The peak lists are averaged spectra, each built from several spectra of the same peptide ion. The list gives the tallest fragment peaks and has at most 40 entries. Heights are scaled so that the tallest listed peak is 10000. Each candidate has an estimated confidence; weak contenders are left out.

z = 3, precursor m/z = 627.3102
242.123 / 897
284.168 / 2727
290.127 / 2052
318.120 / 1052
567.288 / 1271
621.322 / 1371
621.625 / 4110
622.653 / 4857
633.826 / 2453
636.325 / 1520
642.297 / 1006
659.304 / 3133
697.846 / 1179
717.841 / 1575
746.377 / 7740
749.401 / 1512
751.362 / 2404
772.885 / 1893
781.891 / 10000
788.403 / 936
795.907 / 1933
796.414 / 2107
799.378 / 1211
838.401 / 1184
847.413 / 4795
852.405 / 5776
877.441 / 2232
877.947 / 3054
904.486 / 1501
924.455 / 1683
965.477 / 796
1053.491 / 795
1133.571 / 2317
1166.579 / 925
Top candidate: WMAPEVIEHKPYDHK, 0.99
Explained intensity: 52% | Stretches of unproven order: E5-V6, H9-K10, P11-D13, H14-K15
Peak labels:
| m/z | ion |
|---|---|
| 284.168 | y(2) |
| 290.127 | a(2) |
| 318.120 | b(2) |
| 621.625 | parent-NH3³⁺ |
| 659.304 | y(5) |
| 697.846 | y(11)²⁺ |
| 746.377 | y(12)²⁺ |
| 772.885 | y(13)-H2O²⁺ |
| 781.891 | y(13)²⁺ |
| 838.401 | y(14)-H2O²⁺ |
| 847.413 | y(14)²⁺ |
| 924.455 | y(7) |
| 1053.491 | y(8) |
| 1166.579 | y(9) |

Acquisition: The sample material stems from Zea mays. Which fragmentation method? CID.